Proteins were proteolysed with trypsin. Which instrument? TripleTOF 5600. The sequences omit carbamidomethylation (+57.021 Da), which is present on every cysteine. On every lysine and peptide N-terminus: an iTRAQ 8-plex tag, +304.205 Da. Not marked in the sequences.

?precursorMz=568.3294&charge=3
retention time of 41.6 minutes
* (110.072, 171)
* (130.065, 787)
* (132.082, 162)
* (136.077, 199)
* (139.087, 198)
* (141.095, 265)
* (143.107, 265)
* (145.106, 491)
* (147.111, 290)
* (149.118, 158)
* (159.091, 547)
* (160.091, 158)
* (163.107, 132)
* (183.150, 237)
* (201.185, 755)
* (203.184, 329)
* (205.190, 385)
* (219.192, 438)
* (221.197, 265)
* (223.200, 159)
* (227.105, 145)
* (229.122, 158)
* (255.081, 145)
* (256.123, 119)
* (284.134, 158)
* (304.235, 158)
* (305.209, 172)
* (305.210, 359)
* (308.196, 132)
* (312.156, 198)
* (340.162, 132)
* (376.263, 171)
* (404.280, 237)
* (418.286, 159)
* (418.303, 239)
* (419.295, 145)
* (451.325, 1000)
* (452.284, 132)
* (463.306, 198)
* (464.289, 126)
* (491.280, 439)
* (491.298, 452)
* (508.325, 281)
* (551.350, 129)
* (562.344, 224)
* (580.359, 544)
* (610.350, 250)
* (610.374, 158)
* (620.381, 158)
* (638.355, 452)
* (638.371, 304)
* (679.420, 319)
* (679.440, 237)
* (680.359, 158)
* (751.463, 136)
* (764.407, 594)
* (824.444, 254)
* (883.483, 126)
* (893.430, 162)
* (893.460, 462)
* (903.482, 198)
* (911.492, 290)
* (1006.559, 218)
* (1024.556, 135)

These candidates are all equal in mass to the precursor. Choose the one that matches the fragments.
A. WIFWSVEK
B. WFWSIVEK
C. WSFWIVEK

Option: B; peptide: WFWSIVEK. b and y ions with a match: 5 for A, 7 for B and 5 for C.

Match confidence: secure
Fragment annotation: 159.09 W immonium, 305.21 intact tag, 451.33 y1, 463.31 a1, 491.30 b1, 562.34 y2-H2O, 580.36 y2, 610.37 a2, 638.36 b2, 679.42 y3, 824.44 b3, 893.46 b4-H2O, 1006.56 b5-H2O, 1024.56 b5